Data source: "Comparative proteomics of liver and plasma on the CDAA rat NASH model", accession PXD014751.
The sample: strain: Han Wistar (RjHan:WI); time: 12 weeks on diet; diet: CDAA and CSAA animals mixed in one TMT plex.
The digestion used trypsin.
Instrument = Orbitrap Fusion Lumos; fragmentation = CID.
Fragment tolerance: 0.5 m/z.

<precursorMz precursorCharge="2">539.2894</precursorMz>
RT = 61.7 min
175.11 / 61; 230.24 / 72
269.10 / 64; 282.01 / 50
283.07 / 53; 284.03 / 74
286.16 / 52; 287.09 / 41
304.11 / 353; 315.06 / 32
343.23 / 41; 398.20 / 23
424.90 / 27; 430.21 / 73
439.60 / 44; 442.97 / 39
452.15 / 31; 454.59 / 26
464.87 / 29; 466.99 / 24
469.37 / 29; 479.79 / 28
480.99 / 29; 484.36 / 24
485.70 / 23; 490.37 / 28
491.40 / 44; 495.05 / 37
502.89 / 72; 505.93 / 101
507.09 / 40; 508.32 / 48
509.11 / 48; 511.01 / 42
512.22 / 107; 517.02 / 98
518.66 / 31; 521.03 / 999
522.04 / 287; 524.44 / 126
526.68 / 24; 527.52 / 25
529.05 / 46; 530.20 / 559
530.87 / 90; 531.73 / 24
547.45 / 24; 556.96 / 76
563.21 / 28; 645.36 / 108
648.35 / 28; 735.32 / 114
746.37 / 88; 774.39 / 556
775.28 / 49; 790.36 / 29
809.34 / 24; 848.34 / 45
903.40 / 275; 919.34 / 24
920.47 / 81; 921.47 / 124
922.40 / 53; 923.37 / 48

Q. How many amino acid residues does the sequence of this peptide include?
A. Its length is 7 residues.

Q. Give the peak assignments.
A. [(530.20, "parent-H2O++"), (774.39, "b5"), (304.11, "y2"), (903.40, "b6"), (735.32, "y6"), (645.36, "b4"), (746.37, "a5"), (430.21, "b2"), (175.11, "y1"), (286.16, "y2-H2O"), (775.28, "b5 iso1"), (343.23, "b1"), (648.35, "y5")]

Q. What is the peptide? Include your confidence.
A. (tmt)-LSSQEER (probable)

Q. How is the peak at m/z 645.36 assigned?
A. The identity of the m/z 645.36 peak is b4: the first 4 residues (LSSQ), charge 1+.

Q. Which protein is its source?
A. Tp53rk binding protein (Tprkb, M0RBP8), residues 186 to 192.

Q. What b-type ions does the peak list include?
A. b1, b2, b4, b5 and b6.